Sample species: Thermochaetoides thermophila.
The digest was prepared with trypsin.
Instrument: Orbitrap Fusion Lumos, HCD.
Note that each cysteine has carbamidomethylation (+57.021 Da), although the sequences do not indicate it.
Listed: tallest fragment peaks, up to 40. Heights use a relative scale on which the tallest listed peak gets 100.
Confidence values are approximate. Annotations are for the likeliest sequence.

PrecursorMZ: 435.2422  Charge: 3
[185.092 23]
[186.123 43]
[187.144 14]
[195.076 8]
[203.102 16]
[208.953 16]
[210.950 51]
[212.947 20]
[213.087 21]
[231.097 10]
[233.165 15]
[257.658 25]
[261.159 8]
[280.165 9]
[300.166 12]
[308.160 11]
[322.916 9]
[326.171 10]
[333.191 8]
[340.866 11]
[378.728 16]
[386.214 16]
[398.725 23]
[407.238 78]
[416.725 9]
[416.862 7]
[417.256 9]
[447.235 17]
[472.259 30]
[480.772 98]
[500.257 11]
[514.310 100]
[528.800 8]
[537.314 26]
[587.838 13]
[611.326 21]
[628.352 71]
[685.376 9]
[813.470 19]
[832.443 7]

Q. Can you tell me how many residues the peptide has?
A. Residue count: 11.

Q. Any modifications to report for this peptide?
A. No, nothing to report.

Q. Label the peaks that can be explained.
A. 417.256 -> y3 +NRK | 514.310 -> y4 +P | 257.658 -> y4++ | 628.352 -> y5 +N | 378.728 -> y6++ +K | 813.470 -> y7 +G | 407.238 -> y7++ | 480.772 -> y8++ +F | 537.314 -> y9++ +L | 587.838 -> y10++ +T | 231.097 -> b2 +ET | 611.326 -> y5-NH3 | 398.725 -> y7-NH3++ | 472.259 -> y8-NH3++ | 528.800 -> y9-NH3++ | 213.087 -> b2-H2O | 326.171 -> b3-H2O | 203.102 -> a2 | 186.123 -> int. GK | 233.165 -> int. LF-CO | 261.159 -> int. LF | 300.166 -> int. GKN | 333.191 -> int. FGK | 447.235 -> int. FGKN

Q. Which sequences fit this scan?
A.
* ETLFGKNPNRK - 99%